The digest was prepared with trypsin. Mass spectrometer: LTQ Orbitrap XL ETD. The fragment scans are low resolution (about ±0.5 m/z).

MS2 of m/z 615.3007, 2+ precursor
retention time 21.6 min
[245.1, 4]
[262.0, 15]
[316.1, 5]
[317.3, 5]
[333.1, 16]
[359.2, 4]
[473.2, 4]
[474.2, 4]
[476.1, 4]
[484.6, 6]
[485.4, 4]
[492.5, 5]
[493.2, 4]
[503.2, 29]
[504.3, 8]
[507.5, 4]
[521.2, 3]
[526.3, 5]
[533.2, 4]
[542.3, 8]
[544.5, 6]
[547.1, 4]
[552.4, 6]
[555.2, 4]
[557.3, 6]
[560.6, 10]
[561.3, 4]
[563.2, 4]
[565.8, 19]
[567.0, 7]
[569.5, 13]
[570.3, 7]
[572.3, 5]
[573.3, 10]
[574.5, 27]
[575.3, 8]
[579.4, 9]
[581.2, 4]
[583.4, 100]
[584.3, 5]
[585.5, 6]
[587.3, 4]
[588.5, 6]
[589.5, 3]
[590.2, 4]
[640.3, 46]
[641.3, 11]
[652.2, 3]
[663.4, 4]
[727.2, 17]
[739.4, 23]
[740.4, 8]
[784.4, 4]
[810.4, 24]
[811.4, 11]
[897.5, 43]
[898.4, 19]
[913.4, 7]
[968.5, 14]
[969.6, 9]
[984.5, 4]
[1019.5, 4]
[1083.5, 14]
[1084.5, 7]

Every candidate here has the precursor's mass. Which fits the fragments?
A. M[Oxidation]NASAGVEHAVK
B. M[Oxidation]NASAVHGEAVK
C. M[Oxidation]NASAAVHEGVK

Chosen: B (M[Oxidation]NASAVHGEAVK).

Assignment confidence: confident, 99%
Fragment matches:
- 640.3: y6
- 897.5: y9
- 503.2: y5
- 810.4: y8
- 739.4: y7
- 898.4: y9 isotope
- 727.2: b7
- 333.1: b3
- 262.0: b2
- 968.5: y10
- 1083.5: b11
- 811.4: y8 isotope
- 641.3: y6 isotope
- 969.6: y10 isotope
- 504.3: y5 isotope
- 740.4: y7 isotope
- 913.4: b9
- 1084.5: b11 isotope
- 317.3: y3
- 316.1: b3-NH3
- 572.3: b6-H2O
- 984.5: b10
- 474.2: b5-NH3
- 784.4: b8
- 590.2: b6
- 473.2: b5-H2O
- 245.1: b2-NH3